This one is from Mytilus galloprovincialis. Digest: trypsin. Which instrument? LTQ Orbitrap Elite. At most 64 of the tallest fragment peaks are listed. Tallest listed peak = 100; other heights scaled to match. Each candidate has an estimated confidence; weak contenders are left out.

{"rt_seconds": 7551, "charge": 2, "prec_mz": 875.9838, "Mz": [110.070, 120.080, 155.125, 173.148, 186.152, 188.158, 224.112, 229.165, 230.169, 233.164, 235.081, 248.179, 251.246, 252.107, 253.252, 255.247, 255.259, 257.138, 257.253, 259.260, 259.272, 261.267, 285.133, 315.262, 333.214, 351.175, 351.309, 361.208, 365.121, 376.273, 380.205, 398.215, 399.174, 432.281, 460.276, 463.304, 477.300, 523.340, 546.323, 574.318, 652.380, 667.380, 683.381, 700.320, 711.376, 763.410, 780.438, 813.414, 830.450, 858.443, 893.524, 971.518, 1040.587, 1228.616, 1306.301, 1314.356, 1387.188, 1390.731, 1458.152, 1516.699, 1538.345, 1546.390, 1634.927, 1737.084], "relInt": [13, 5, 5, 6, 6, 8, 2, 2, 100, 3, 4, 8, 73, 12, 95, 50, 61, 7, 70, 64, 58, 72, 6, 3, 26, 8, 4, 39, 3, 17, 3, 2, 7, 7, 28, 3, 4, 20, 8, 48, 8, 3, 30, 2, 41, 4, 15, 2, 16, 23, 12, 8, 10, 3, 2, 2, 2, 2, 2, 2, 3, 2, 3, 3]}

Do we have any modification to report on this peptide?
Yes. To report: a TMT 6/10/11-plex tag on the N-terminus and a TMT 6/10/11-plex tag on K10.

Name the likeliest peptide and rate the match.
[TMT6plex]-MVNHFIQEFK[TMT6plex]
Conf.: confident
Alternative assignments: n/a

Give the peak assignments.
110.07 (immonium H), 120.08 (immonium F), 230.17 (whole tag), 333.21 (a1), 351.18 (internal-VNH), 361.21 (b1), 376.27 (y1), 398.22 (internal-HFI), 399.17 (internal-NHF), 432.28 (a2), 460.28 (b2), 523.34 (y2), 546.32 (a3), 574.32 (b3), 652.38 (y3), 683.38 (a4), 711.38 (b4), 763.41 (y4-NH3), 780.44 (y4), 830.45 (a5), 858.44 (b5), 893.52 (y5), 971.52 (b6), 1040.59 (y6), 1228.62 (b8)

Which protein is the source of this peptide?
Endoglucanase (MGAL_10B084085, A0A8B6CM62), residues 659 to 668; the same sequence is also encoded elsewhere (other genes: 5).

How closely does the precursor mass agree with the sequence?
m/z calculated: 875.9894. Resulting error: -6.4 ppm.

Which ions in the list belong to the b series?
b1, b2, b3, b4, b5, b6 and b8.

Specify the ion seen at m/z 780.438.
Peak at m/z 780.438, assigned y4: the last 4 residues (QEFK), charge 1+.